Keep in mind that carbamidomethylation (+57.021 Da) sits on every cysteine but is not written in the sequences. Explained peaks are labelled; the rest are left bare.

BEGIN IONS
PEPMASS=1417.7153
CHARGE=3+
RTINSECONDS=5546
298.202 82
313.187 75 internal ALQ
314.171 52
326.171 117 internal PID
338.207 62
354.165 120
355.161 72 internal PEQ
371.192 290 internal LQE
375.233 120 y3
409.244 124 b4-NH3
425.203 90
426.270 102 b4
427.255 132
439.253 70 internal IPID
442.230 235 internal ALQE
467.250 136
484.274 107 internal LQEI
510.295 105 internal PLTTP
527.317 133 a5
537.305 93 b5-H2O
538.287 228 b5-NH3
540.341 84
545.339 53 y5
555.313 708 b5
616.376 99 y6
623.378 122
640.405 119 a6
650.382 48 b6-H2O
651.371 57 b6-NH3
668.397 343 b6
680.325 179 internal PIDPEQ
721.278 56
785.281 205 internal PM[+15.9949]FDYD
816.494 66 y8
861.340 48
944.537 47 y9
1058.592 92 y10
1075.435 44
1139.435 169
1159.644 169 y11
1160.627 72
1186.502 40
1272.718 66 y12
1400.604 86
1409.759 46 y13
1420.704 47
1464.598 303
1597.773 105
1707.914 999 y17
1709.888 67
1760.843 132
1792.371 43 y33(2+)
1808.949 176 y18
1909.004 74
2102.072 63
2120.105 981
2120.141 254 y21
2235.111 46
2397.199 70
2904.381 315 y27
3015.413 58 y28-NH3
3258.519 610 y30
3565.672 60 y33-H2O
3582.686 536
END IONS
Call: LALQEIPIDPEQPM[+15.9949]FDYDPLTTPGGSHITNQSIAAVSLR (prob. 90%)
PTMs: oxidation on M14
Theoretical neutral mass: 4250.1205 Da
Precursor error: +0.8 ppm
Bonds covered: 17 of 38
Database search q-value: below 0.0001
From protein: Fucose-specific lectin (SMACR_08704, A0A8S8ZP26)
Measured neutral mass: 4250.124 Da

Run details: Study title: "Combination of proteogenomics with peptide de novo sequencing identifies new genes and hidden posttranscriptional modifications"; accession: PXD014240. The sample analysed here came from Sordaria macrospora. Recorded for this sample: strain: R19027 (wild type); genotype: wild type; genome: PRJNA391581; material: mycelium; time: 7 days; medium: BMM liquid medium; method: trypsin digestion, pH 8. The peptides result from digestion with trypsin.